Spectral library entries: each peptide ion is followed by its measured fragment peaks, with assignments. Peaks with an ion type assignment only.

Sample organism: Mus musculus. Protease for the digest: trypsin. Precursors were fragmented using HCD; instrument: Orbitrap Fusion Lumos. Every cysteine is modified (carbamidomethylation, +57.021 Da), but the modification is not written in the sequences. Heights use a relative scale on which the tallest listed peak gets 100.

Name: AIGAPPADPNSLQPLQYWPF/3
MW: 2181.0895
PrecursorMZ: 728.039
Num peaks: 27
136.076 8 Imm-Y
157.134 15 a2
159.092 18 Imm-W
183.150 4 int(PL-28)
185.129 7 b2
211.145 7 int(PL)
242.151 34 b3
263.140 100 y2
285.193 14 a4
292.130 4 int(QY)
313.188 26 b4
339.204 36 int(LQP)
381.177 19 int(PPAD)
449.217 9 y3
502.269 16 int(PLQY)
578.329 4 b7
592.278 5 int(PPADPN)
688.349 27 int(PLQYW)
693.356 10 b8
904.457 4 b10
950.489 12 y7
973.471 13 b11-18
991.502 22 b11
1078.552 4 y8
1086.566 4 b12-18
1104.555 10 b12
1232.635 19 b13
Reliability: 0.99

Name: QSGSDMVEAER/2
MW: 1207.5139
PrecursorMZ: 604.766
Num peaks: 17
175.118 7 y1
188.103 6 a2
198.088 4 b2-18
199.070 4 b2-17
216.097 5 b2
304.161 6 y2
375.199 13 y3
457.170 8 b5-18
458.154 27 b5-17
504.242 35 y4
589.190 4 b6-17
595.761 100 parent-18^2+
734.351 24 y6
849.381 19 y7
936.413 6 y8
993.430 29 y9
1080.453 13 y10
Reliability: 0.99

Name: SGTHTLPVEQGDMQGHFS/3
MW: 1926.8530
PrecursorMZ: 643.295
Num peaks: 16
326.171 17 int(PVE)
338.674 24 b7-18^2+
347.681 61 b7^2+
390.178 15 y3
447.203 37 y4
461.736 16 b9^2+
558.232 19 y5-17
575.256 20 y5
579.289 43 b6-18
597.302 100 b6
793.422 81 b8
821.327 27 y7
878.351 99 y8
922.462 45 b9
989.379 35 y9-17
1006.408 17 y9
Reliability: 0.99

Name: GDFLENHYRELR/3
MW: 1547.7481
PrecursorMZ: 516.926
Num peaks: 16
110.071 6 Imm-H
120.081 53 Imm-F
136.076 10 Imm-Y
173.056 6 b2
175.118 12 y1
288.202 15 y2
320.125 11 b3
410.553 10 y9^3+
459.577 27 y10^3+
494.266 23 y7^2+
549.775 9 y8-18^2+
550.274 13 y8-17^2+
558.783 94 y8^2+
615.325 100 y9^2+
688.860 51 y10^2+
746.367 8 y11^2+
Reliability: 0.99